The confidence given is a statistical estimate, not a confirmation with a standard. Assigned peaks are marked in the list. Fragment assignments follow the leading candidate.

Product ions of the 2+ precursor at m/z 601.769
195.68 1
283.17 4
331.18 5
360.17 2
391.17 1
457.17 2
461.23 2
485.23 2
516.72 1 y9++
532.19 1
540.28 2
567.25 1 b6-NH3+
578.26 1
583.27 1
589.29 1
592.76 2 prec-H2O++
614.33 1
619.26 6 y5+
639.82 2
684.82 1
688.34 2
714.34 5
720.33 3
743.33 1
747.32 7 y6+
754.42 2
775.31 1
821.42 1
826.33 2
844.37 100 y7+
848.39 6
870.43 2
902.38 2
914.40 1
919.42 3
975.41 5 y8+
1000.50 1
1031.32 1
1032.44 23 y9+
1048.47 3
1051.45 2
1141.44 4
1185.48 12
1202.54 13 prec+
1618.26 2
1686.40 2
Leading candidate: AVGMPQDDVDR 99%
Chemical formula: C48H79N15O19S; Calculated mass: 1201.5397 Da; Intensity explained: 64%; Cleavages seen: 5 of 10; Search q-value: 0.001; Source protein: Uncharacterized protein (PDIGIT_LOCUS13744, A0A9W4XQI3); Measured neutral mass: 1201.523 Da; Cleavage: one end was not made by the enzyme

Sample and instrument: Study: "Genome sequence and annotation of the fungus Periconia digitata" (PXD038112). Taxonomy: Periconia digitata. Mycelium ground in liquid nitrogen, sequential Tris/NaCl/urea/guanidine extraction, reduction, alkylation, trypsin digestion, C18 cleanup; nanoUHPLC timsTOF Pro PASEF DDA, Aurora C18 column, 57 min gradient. Proteins were cut into peptides with trypsin. The instrument was timsTOF Pro.